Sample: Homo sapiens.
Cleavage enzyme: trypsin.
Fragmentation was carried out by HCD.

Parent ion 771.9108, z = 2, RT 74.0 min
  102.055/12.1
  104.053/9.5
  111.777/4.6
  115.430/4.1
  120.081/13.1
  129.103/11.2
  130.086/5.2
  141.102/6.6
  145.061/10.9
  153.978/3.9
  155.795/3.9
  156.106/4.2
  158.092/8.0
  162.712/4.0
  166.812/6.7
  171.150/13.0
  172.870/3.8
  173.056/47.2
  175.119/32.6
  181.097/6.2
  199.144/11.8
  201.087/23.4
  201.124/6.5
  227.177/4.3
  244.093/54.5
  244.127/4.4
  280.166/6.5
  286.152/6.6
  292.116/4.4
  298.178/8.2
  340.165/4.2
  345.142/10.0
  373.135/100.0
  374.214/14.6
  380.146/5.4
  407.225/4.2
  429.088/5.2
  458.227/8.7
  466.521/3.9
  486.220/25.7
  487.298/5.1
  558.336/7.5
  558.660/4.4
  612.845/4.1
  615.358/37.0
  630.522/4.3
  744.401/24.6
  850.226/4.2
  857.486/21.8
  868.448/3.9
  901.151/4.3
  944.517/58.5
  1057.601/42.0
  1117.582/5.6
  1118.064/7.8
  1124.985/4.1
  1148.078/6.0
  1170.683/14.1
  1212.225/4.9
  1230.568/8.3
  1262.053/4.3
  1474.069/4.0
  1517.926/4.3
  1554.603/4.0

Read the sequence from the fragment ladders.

Neutral precursor mass: 1541.807 Da, from m/z 771.9108 at charge 2+.

In the y series, reading runs from the C-terminus and begins at water plus a proton (19.018):
y1 175.119: +156.101 = R
y3 374.214: +199.095 = a gap (could be A + Q, in either order)
y4 487.298: +113.084 = L/I
y5 558.336: +71.038 = A
y6 615.358: +57.022 = G
y7 744.401: +129.043 = E
y8 857.486: +113.085 = L/I
y9 944.517: +87.031 = S
y10 1057.601: +113.084 = L/I
y11 1170.683: +113.082 = L/I
Final y -> MH+: 372.13 = an unread stretch

b series from the N-terminal end, starting value H+ (1.007):
b ion 173.056: +172.049 = a gap (could be D + G, in either order)
b ion 244.093: +71.037 = A
b ion 373.135: +129.042 = E
b ion 486.220: +113.085 = L/I

That gives {172.049}AELLSLEGAL{199.095}R; these steps do not settle the rest. Mass does not tell L from I, so L stands for either.

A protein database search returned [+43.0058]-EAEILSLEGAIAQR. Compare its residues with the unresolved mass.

172.049 Da is [+43.0058]-E, whose residues add up to 172.048.
199.095 Da is AQ, whose residues add up to 199.096.
Its calculated mass is 1541.805 Da, and the precursor gives 1541.807.

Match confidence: 99%
Matched peaks:
* 102.055 = imm(E)
* 145.061 = a1
* 158.092 = y1-NH3
* 173.056 = b1
* 175.119 = y1
* 201.087 = internal AE
* 201.124 = internal LS
* 227.177 = internal IL
* 244.093 = b2
* 286.152 = y2-NH3
* 345.142 = a3
* 373.135 = b3
* 374.214 = y3
* 458.227 = a4
* 486.220 = b4
* 487.298 = y4
* 558.336 = y5
* 615.358 = y6
* 744.401 = y7
* 857.486 = y8
* 944.517 = y9
* 1057.601 = y10
* 1170.683 = y11